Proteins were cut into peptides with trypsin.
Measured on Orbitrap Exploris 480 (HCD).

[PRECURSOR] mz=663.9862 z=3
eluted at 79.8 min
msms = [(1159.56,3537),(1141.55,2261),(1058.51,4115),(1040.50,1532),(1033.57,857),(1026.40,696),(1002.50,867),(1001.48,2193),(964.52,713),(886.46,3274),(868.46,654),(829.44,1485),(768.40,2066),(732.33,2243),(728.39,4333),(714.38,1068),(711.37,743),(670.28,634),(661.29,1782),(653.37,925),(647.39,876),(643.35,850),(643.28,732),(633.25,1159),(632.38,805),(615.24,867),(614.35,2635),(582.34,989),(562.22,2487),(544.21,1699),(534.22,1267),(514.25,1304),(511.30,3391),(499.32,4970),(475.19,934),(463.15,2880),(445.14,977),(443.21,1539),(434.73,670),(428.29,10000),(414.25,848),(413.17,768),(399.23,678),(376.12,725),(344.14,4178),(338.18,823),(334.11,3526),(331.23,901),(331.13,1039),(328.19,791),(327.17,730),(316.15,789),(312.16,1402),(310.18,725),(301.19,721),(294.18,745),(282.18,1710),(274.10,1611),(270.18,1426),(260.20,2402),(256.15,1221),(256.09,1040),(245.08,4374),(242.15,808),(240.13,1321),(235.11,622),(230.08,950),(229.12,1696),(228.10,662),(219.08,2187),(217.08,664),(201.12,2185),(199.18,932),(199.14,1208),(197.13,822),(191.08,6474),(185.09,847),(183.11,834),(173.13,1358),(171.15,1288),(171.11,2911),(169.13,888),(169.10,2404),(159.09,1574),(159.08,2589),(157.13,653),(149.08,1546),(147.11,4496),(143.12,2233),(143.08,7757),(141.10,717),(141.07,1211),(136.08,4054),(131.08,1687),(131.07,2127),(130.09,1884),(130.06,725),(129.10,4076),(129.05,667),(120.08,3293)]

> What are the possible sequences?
{"SMDEVVAVTGDGTNDAPALK": 0.99}

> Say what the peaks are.
y1-H2O 129.10, y1-NH3 130.09, int. TG-CO 131.08, int. TG-H2O 141.07, int. AP-CO 141.10, int. VA-CO 143.12, y1 147.11, int. TG 159.08, int. AP 169.10, int. VA 171.11, int. VV-CO 171.15, int. VT-CO 173.13, int. VT-H2O 183.11, a2 191.08, int. VV 199.14, int. VT 201.12, int. DE-CO 217.08, b2 219.08, int. EV 229.12, int. ND 230.08, int. APA 240.13, int. DE 245.08, int. TGD-H2O 256.09, y2 260.20, int. VVA 270.18, int. TGD 274.10, int. PAL 282.18, int. EVV-H2O 310.18, int. EVV 328.19, int. TND 331.13, y3 331.23, b3 334.11, int. DEV 344.14, int. MDE 376.12, int. EVVA 399.23, y4 428.29, y9-H2O²⁺ 434.73, int. DEVV 443.21, b4-H2O 445.14, b4 463.15, int. MDEV 475.19, y5 499.32, a5 534.22, b5-H2O 544.21, b5 562.22, y6 614.35, b6 661.29, y7-NH3 711.37, y7 728.39, b7 732.33, y8 829.44, y9-H2O 868.46, y9 886.46, y10 1001.48, y11-H2O 1040.50, y11 1058.51, y12-H2O 1141.55, y12 1159.56

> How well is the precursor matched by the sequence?
Against the calculated m/z of 663.9860, the error is +0.3 ppm.

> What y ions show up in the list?
y1, y2, y3, y4, y5, y6, y7, y8, y9, y10, y11 and y12.

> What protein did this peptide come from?
Calcium-transporting ATPase (Mp_6g04050, A0AAF6BNC2), residues 733 to 752; it is shared, with other genes numbering 3.

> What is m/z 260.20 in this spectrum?
The ion observed at m/z 260.20 is y2. It represents the last 2 residues (LK), charge 1+.